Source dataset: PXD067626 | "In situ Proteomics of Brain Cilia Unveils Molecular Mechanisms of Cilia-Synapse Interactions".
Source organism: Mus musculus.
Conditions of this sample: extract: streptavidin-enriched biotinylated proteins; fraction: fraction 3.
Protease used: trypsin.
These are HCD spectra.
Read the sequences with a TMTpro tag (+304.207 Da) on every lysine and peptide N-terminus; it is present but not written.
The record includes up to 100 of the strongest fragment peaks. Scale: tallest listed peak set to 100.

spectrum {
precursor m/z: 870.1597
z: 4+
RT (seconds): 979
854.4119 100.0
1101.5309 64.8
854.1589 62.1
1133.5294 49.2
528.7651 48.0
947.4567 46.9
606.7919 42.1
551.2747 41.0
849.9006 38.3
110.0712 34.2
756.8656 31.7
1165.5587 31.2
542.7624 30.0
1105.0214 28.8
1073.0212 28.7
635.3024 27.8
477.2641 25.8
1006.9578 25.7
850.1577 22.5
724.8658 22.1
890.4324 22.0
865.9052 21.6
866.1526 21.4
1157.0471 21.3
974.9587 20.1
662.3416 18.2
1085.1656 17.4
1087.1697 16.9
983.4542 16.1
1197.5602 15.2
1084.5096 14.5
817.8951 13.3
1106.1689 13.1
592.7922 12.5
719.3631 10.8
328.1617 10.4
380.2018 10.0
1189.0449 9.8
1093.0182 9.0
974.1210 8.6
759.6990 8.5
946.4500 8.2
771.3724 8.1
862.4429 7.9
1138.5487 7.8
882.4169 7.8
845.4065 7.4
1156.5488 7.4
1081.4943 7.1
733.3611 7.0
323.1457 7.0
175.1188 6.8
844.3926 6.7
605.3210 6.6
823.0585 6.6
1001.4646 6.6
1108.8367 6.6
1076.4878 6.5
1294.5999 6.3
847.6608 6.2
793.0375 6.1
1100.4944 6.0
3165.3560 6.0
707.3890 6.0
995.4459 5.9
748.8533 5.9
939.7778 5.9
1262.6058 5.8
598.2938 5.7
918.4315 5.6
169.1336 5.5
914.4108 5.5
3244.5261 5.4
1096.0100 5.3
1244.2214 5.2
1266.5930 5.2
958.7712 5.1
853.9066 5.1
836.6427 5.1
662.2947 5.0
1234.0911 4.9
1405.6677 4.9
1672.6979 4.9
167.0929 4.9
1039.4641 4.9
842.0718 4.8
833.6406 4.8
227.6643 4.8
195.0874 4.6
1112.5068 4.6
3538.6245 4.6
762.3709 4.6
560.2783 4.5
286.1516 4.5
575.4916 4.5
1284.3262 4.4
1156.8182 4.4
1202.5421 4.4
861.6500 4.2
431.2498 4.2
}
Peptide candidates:
#1 GDQGPMGHQGPVGQEGEPGRP(+15.99)GSP(+15.99)GLP(+15.99)GM(+15.99)P(+15.99)GR, 65%
#2 other, 35%
Peak identities:
precursor-CH4SO++++ isotope 854.41
y23-CH4SO++ 1101.53
precursor-CH4SO++++ 854.16
y23++ 1133.53
b7 947.46
b9++ 606.79
y17++ 849.90
imm. H 110.07
y15++ 756.87
y24-CH4SO++ 1165.56
b8++ 542.76
y22++ 1105.02
y22-CH4SO++ 1073.02
b10++ 635.30
b2 477.26
y20++ 1006.96
y15-CH4SO++ 724.87
b6 890.43
precursor-NH3++++ 865.91
precursor-NH3++++ isotope 866.15
y20-CH4SO++ 974.96
b4 662.34
b17++ 983.45
y24++ 1197.56
b8 1084.51
y17-CH4SO++ 817.90
y3-NH3 328.16
y24-NH3++ 1189.04
a6 862.44
b20++ 1138.55
y18-CH4SO++ 882.42
b12++ 733.36
GHQ internal 323.15
y1 175.12
y25+++ 844.39
b3 605.32
y26++ 1294.60
y26-CH4SO++ 1262.61
y6-CH4SO 598.29
y18++ 914.41
y22-H2O++ 1096.01
y6 662.29
GH-CO internal 167.09
y31+++ 1039.46
GH internal 195.09
y12 1202.54